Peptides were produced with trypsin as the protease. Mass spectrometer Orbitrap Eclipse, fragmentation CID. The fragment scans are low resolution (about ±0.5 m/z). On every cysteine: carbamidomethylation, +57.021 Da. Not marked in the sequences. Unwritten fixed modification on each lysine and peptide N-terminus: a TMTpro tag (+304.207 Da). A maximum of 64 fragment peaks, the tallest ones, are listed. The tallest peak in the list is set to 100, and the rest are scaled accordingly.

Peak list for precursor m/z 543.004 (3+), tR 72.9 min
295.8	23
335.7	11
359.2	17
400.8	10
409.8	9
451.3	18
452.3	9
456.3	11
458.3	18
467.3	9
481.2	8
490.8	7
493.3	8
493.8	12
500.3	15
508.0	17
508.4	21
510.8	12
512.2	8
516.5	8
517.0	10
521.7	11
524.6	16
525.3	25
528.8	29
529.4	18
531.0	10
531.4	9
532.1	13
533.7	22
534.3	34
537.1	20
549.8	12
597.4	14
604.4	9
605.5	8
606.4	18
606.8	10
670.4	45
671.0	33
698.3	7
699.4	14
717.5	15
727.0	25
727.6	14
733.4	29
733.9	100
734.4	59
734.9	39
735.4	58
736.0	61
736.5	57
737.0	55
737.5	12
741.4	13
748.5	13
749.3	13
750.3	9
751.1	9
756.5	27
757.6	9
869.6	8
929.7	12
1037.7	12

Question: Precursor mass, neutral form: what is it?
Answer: 1625.990 Da, found by subtracting 1.00728 from the m/z and multiplying the difference by 3.

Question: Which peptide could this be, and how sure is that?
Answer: ERPALGAVLQLR
Chance of being right: 99%

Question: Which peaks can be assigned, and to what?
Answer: 295.8 -> b2(2+), 500.3 -> b7(2+), 529.4 -> y4, 537.1 -> precursor-18(3+), 549.8 -> b8(2+), 597.4 -> y11(2+) or b9-18(2+), 606.4 -> b9(2+), 670.4 -> b10(2+), 699.4 -> y6, 727.0 -> b11(2+), 741.4 -> b4-17, 756.5 -> y7, 757.6 -> y7+i, 869.6 -> y8, 1037.7 -> y10

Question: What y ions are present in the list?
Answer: y4, y6, y7, y8 and y10.

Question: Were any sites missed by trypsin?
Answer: Missed sites: 0.

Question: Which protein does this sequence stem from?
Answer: Alpha-ketoglutarate-dependent taurine dioxygenase (KY5_0321c, A0A291Q0S8), residues 150 to 161.

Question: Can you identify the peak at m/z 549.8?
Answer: The signal at m/z 549.8 corresponds to b8(2+), namely the first 8 residues (ERPALGAV), charge 2+.